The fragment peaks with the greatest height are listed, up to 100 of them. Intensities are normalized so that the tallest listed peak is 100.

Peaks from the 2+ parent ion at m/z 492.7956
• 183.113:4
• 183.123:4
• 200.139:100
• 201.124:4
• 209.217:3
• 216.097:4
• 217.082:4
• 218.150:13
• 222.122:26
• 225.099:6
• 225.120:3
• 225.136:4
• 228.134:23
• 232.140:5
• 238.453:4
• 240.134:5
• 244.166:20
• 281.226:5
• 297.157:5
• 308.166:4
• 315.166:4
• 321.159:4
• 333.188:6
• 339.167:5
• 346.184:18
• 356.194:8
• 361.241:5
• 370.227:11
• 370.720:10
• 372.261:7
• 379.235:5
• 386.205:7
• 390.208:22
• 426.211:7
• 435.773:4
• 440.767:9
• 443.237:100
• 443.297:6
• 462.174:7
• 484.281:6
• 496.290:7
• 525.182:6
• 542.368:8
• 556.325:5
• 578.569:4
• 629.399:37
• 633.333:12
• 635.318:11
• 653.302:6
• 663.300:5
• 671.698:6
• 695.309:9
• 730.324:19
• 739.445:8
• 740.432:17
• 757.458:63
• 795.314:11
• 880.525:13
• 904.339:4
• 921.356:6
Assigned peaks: 244.166 y2+ | 372.261 y3+ | 443.297 y4+ | 542.368 y5+ | 629.399 y6+ | 757.458 y7+ | 379.235 y7++ | 435.773 y8++ | 228.134 b2+ | 356.194 b3+ | 739.445 y7-H2O+ | 740.432 y7-NH3+ | 370.227 y7-H2O++ | 370.720 y7-NH3++ | 339.167 b3-NH3+ | 200.139 a2+ | 484.281 parent-NH3++ | 216.097 internal QS | 297.157 internal QSV-H2O | 315.166 internal QSV | 386.205 internal QSVA
Best hit: NIQSVAKPK [very strong]
Mods: none; Calculated mass: 983.5764 Da; Error: +0.3 ppm; Matched intensity: 48%; Bond coverage: 7 of 8; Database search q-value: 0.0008; Source protein: Pyruvate carboxylase 2 (PYC2, P32327); Organism: Saccharomyces cerevisiae; Precursor neutral mass: 983.577 Da; Cleavage: one end was not made by the enzyme

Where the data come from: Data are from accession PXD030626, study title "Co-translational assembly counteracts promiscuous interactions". This one is from Saccharomyces cerevisiae. Sample conditions: material: affinity pull-down eluate. The digest was prepared with trypsin. Mass spectrometer used: Orbitrap Fusion Lumos. Where isotope peaks gave a fragment's charge, it was converted to its singly charged m/z.